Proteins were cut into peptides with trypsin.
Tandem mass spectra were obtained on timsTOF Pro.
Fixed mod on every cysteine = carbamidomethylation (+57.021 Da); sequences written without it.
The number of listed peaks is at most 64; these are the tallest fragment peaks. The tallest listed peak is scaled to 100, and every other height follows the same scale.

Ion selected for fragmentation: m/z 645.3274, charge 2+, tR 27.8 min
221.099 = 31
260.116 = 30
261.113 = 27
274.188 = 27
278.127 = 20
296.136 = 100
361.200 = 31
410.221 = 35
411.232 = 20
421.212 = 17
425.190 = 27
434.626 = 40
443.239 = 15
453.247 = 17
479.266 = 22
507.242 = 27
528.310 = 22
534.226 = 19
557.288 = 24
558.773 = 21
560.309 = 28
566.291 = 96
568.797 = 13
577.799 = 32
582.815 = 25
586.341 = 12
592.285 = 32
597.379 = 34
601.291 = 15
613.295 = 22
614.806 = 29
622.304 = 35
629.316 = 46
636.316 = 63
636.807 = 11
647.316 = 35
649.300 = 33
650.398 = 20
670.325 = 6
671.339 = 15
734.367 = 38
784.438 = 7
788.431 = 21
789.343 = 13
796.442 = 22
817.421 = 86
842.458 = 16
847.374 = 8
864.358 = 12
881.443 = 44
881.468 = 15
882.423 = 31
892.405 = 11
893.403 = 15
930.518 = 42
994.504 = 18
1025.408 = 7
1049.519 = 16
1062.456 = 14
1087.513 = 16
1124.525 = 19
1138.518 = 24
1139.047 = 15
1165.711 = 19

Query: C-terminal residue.
Arginine (R)

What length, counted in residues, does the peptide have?
11 residues in total.

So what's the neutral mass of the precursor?
1288.640 Da, obtained as 2 × (m/z − 1.00728).

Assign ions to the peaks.
507.242  y4
734.367  y6 +NL
881.443  y7 +F
994.504  y8 +L
566.291  y9 2+ +H
296.136  b3 +ASH
670.325  b6 +LFN
443.239  y4-CH4SO
930.518  y8-CH4SO
601.291  y10-NH3 2+
278.127  b3-H2O
636.316  precursor-H2O 2+
636.807  precursor-NH3 2+

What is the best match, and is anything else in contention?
{"ASHLFNLM[+15.9949]NAR": 0.99}

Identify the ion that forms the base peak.
You are looking at b3 at m/z 296.136, which corresponds to the first 3 residues (ASH), charge 1+.